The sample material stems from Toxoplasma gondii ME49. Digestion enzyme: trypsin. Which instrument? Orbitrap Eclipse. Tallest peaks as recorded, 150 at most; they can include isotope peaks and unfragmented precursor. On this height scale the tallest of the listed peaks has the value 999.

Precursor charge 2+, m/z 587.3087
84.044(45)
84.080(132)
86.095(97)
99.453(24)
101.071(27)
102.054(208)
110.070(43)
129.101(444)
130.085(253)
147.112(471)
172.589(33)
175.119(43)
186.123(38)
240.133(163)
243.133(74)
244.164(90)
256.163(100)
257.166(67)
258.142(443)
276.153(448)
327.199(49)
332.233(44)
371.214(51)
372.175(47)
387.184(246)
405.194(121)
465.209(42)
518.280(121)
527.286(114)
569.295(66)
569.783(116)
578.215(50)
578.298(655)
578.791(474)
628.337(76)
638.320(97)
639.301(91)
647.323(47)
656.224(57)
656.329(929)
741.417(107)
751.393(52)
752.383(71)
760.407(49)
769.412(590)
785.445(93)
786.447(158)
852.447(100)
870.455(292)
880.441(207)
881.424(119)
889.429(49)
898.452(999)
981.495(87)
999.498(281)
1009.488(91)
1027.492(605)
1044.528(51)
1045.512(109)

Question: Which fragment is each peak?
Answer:
147.112  y1 +K
276.153  y2 +E
405.194  y3 +E
518.280  y4 +I
647.323  y5 +E
760.407  y6 +L
889.429  y7 +E
527.286  b4
656.329  b5 +E
769.412  b6 +I
898.452  b7 +E
1027.492  b8 +E
129.101  y1-H2O
130.085  y1-NH3
258.142  y2-H2O
387.184  y3-H2O
638.320  b5-H2O
639.301  b5-NH3
751.393  b6-H2O
752.383  b6-NH3
880.441  b7-H2O
881.424  b7-NH3
1009.488  b8-H2O
101.071  a1
628.337  a5
741.417  a6
870.455  a7
999.498  a8
578.298  p-H2O²⁺
578.791  p-NH3²⁺
243.133  int EL
372.175  int ELE
84.044  E-H2O immonium
84.080  K-NH3 immonium
86.095  L/I immonium
102.054  E immonium

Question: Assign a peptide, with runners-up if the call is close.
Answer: QRELEIEEK
Reliability: 99%
Could also be: none

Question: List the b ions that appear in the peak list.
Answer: b4, b5, b6, b7 and b8.

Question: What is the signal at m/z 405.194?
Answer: Ion: y3. m/z: 405.194. Corresponds to the last 3 residues (EEK), charge 1+.

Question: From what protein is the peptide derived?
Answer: Eukaryotic initiation factor-3 subunit 10, putative (TGME49_201680, S8GP08), residues 888 to 896.

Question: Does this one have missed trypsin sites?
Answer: After R2; 1 in total.